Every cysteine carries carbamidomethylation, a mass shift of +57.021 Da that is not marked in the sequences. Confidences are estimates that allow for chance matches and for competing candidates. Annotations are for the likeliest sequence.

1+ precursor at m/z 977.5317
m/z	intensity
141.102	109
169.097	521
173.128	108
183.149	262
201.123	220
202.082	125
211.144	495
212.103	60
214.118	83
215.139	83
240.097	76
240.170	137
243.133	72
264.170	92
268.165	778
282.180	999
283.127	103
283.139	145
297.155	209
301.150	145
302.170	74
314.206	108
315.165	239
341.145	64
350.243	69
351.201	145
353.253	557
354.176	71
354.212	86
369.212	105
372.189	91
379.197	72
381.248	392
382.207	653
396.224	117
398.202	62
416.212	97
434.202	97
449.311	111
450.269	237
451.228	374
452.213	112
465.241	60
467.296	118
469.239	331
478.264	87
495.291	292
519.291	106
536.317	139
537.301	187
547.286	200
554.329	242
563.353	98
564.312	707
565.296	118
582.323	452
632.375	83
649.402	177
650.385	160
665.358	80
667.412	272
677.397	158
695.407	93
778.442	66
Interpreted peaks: a2 183.149 | b2 211.144 | internal PAV 268.165 | b3 282.180 | y2 283.127 | internal VNS-H2O 283.139 | internal NSI-H2O 297.155 | internal VNS 301.150 | internal SIT 302.170 | internal NSI 315.165 | a4 353.253 | internal AVNS 372.189 | b4 381.248 | internal PAVN 382.207 | internal NSIT 416.212 | a5 467.296 | internal PAVNS 469.239 | b5-NH3 478.264 | b5 495.291 | a6 554.329 | b6-H2O 564.312 | b6-NH3 565.296 | b6 582.323 | a7 667.412 | b7-H2O 677.397 | b7 695.407 | b8-H2O 778.442
Possible identities:
1) LPAVNSITY (99%)
Monoisotopic mass: 976.5229 Da | Precursor mass error: +1.5 ppm | Explained intensity: 63% | Bonds covered: 6 of 8 | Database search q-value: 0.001 | Measured neutral mass: 976.524 Da | Order not fixed by the main ion series: L1-P2, T8-Y9

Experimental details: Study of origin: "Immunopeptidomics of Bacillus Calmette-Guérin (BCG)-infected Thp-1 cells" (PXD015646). Sample conditions: organism: Homo sapiens infected with Mycobacterium bovis BCG; strain: THP-1; material: macrophage-like cells (PMA-differentiated); treatment: infection with BCG-GFP; extract: HLA class I-bound peptides (W6/32 immunoprecipitation); fraction: pooled odd HPLC fractions. Note that the peptides were measured with no protease digestion. Which instrument? Orbitrap Fusion Lumos.